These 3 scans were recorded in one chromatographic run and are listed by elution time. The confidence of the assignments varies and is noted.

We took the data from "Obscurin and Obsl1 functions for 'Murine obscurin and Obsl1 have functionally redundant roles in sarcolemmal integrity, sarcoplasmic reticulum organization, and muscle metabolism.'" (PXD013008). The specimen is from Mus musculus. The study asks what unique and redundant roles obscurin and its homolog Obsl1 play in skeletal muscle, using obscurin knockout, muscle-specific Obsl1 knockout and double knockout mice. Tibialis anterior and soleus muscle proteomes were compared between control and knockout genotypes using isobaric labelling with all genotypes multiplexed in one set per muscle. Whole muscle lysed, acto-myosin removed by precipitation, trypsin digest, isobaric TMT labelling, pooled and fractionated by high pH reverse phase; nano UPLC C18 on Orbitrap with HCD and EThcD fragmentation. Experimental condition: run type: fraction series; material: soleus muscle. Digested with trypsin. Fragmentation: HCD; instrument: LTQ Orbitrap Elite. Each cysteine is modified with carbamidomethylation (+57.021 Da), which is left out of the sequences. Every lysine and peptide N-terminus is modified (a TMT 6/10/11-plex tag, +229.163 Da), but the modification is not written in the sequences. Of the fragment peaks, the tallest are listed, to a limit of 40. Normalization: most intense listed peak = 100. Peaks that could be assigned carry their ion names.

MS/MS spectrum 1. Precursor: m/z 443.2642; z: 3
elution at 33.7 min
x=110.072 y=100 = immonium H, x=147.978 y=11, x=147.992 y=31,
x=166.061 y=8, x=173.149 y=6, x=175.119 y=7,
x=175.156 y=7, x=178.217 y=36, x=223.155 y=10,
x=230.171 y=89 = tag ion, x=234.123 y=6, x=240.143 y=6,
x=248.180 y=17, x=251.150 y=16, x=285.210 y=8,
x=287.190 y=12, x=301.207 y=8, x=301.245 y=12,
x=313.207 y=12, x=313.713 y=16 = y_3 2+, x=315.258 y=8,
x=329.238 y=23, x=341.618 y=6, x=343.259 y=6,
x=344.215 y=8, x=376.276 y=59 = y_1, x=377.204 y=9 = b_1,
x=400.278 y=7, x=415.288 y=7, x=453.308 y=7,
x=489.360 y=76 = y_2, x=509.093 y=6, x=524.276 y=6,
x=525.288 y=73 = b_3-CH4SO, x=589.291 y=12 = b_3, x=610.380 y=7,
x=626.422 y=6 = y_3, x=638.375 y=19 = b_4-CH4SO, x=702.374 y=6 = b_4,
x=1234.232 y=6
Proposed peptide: M[+15.9949]PDLHLK (55%)

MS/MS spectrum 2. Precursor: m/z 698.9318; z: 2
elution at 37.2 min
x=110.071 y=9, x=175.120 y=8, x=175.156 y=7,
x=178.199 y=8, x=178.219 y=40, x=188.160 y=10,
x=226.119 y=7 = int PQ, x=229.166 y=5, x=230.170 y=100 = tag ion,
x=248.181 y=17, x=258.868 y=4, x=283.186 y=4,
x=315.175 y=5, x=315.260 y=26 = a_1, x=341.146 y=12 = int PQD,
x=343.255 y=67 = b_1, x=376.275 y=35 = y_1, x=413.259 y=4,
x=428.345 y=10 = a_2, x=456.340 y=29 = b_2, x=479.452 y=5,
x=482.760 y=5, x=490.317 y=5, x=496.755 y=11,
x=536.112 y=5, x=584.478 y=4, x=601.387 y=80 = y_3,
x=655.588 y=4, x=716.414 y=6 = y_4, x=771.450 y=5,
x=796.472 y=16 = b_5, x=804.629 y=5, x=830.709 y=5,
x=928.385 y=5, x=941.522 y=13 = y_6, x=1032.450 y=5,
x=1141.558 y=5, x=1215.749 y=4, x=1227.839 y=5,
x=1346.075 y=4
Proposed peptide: LLPQDPQK (70%)

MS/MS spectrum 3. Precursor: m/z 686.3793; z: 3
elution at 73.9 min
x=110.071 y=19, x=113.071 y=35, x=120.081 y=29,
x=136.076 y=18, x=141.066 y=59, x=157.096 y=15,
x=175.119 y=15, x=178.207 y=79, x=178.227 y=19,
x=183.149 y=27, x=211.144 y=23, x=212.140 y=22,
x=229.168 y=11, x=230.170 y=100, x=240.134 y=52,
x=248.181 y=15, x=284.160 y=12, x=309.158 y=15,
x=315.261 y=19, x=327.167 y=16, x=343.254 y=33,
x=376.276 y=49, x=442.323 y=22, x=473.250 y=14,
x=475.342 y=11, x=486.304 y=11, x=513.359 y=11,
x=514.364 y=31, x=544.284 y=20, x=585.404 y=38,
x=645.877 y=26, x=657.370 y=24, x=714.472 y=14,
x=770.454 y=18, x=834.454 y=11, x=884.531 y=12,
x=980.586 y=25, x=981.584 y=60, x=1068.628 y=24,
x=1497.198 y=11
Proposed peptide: no reliable match